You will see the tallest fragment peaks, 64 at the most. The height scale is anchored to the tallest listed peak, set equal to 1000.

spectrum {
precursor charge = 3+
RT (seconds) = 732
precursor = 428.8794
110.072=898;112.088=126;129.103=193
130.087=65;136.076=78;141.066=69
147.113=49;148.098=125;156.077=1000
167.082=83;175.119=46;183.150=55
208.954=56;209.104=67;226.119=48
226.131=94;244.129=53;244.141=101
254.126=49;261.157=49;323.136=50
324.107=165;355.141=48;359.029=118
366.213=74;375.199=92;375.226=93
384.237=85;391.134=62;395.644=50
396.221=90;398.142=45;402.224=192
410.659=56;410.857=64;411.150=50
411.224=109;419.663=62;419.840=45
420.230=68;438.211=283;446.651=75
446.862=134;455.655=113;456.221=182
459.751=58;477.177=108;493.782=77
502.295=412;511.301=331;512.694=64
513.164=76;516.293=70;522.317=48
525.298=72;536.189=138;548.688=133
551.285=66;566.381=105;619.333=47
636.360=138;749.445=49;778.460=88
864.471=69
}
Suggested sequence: RS[Phospho]PDLNRPIH
Reliability: very strong, 99%
PTMs: phosphorylation on S2 | Chemical formula: C51H86N19O18P | Intensity explained: 46% | Bond coverage: 7 of 9 | From protein: Dystrophin (A0A913YBN7) | Taxon: Exaiptasia diaphana | Observed mass: 1283.616 Da | Specificity: one end was not made by the enzyme | Residues the ladder does not order: R1-S2, P8-I9
Fragment annotation: Imm-H 110.07; Imm-R-NH3 112.09; y1 156.08; b2-H3PO4 226.13; b2 324.11; y3 366.21; y6++ 375.23; int(LNR) 384.24; prec-H3PO4+++ 396.22; b7-H3PO4++ 411.22; b4-H3PO4 438.21; b8-H3PO4++ 459.75; b9-H3PO4++ 516.29; y4 522.32; b4 536.19; y5-NH3 619.33; y5 636.36; y6 749.45; y7 864.47

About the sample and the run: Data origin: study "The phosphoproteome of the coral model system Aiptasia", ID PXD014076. In terms of species, the sample is from Exaiptasia diaphana. Urea lysis, FASP trypsin/Lys-C digestion, high pH reversed-phase fractionation, TiO2 phosphopeptide enrichment, nanoLC on C18 with Q Exactive HF (DDA) or Orbitrap Fusion Lumos (DIA). Conditions of this sample: material: whole anemones; extract: TiO2 phosphopeptide enrichment after high pH fractionation. The protein sample was treated with trypsin for digestion. Ion dissociation was performed by HCD.